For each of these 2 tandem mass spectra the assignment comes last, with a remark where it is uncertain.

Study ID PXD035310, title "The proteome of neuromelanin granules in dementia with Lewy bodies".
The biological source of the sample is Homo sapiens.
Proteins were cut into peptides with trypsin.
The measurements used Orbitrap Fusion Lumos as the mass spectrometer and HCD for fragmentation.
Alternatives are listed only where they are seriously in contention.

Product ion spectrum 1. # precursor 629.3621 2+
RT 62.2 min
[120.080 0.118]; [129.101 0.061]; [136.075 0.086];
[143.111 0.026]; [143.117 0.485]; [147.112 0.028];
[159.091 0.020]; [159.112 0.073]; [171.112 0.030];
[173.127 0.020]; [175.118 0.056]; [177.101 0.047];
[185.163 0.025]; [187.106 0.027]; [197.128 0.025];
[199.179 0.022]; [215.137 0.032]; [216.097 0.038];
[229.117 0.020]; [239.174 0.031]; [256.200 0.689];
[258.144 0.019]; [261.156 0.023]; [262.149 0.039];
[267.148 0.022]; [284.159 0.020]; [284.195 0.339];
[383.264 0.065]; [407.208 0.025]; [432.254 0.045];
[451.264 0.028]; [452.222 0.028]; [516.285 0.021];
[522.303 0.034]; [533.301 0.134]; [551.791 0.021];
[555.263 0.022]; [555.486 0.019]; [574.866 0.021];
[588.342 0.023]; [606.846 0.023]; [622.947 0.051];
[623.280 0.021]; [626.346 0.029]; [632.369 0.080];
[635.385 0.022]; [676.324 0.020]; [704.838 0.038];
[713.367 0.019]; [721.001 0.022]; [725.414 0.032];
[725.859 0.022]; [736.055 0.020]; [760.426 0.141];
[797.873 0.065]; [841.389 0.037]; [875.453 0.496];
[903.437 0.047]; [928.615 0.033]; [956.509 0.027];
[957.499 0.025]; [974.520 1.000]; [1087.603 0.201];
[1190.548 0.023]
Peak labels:
175.12,y(1)
262.15,y(2)
432.25,y(4)
533.30,y(5)
632.37,y(6)
760.43,y(7)
875.45,y(8)
974.52,y(9)
1087.60,y(10)
171.11,b(1)
284.20,b(2)
383.26,b(3)
626.35,b(5)
725.41,b(6)
956.51,y(9)-H2O
957.50,y(9)-NH3
143.12,a(1)
256.20,a(2)
258.14,int VTG
Candidate: [Carbamidomethyl]-ILVDQVTGISR (confidence 80%)

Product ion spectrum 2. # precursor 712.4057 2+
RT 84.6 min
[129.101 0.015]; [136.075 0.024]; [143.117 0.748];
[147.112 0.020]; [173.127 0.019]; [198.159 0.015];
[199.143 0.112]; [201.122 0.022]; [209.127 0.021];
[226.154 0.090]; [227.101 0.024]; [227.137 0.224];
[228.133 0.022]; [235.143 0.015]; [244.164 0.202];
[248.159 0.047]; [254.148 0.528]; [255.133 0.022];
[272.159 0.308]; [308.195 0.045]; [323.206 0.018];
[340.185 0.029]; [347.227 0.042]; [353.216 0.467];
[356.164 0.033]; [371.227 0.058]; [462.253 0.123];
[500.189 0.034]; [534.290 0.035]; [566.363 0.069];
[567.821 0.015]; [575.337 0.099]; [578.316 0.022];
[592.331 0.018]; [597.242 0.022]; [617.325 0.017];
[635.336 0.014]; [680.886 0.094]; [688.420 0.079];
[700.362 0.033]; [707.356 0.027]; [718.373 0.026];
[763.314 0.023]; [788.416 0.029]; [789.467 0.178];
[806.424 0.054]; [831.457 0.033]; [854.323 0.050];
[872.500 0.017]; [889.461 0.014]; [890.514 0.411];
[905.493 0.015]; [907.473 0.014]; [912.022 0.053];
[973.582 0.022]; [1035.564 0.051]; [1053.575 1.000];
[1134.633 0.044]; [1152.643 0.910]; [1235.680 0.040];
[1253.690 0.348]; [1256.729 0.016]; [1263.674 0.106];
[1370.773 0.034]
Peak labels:
147.11,y(1)
248.16,y(2)
347.23,y(3)
462.25,y(4)
575.34,y(5)
688.42,y(6)
789.47,y(7)
890.51,y(8)
1053.58,y(9)
1152.64,y(10)
1253.69,y(11)
272.16,b(2)
371.23,b(3)
534.29,b(4)
635.34,b(5)
129.10,y(1)-H2O
872.50,y(8)-H2O
1035.56,y(9)-H2O
1134.63,y(10)-H2O
567.82,y(10)-H2O++
1235.68,y(11)-H2O
254.15,b(2)-H2O
353.22,b(3)-H2O
617.33,b(5)-H2O
718.37,b(6)-H2O
831.46,b(7)-H2O
143.12,a(1)
244.16,a(2)
173.13,int TV-CO
201.12,int TV
136.08,imm(Y)
Candidate: [Carbamidomethyl]-LTVYTTLIDVTK (confidence 75%)